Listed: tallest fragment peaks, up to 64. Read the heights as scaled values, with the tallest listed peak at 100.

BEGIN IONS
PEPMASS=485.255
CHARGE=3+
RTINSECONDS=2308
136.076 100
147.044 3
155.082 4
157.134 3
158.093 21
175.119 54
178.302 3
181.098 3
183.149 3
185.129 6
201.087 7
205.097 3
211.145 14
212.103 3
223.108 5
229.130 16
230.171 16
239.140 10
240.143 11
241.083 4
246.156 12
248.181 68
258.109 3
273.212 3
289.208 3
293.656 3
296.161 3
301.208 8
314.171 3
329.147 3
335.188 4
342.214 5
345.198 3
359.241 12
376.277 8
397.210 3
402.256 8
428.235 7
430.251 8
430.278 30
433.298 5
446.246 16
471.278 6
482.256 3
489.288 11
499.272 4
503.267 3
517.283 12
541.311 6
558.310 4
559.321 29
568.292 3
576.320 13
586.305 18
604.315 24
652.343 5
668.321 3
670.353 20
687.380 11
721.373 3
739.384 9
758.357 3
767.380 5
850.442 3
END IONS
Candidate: (tmt)-ESASYQEALAR [99%]
Formula: C59[13C]4H101N16[15N]O22; Calculated mass: 1452.7412 Da; Matched intensity: 69%; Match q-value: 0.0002; Protein match: Glial fibrillary acidic protein (Gfap, P03995); Residues: 317-327; Taxon: Mus musculus; Neutral mass: 1452.743 Da; Order not fixed by the main ion series: E1-S2
Ion assignments:
m/z 136.076: immonium Y
m/z 157.134: internal AL-CO
m/z 158.093: y1-NH3+
m/z 175.119: y1+
m/z 185.129: internal AL
m/z 201.087: internal EA
m/z 229.130: y2-NH3+
m/z 230.171: whole tag
m/z 246.156: y2+
m/z 258.109: internal QE
m/z 296.161: internal EAL-H2O
m/z 314.171: internal EAL
m/z 329.147: internal QEA
m/z 335.188: y6-H2O++
m/z 342.214: y3-NH3+
m/z 359.241: y3+
m/z 428.235: b2-H2O+
m/z 430.278: y4+
m/z 446.246: b2+
m/z 489.288: a3+
m/z 499.272: b3-H2O+
m/z 517.283: b3+
m/z 541.311: y5-H2O+
m/z 559.321: y5+
m/z 576.320: a4+
m/z 586.305: b4-H2O+
m/z 604.315: b4+
m/z 670.353: y6-NH3+
m/z 687.380: y6+
m/z 739.384: a5+
m/z 767.380: b5+
m/z 850.442: y7+

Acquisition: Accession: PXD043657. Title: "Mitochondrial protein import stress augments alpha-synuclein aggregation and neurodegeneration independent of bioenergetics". Sample source (organism): Mus musculus. Sample details: material: spinal cord, Triton X-100 insoluble fraction; extract: 0.5% Triton X-100 insoluble fraction. For digestion, trypsin was used. The mass spectrometer was Orbitrap Fusion Lumos.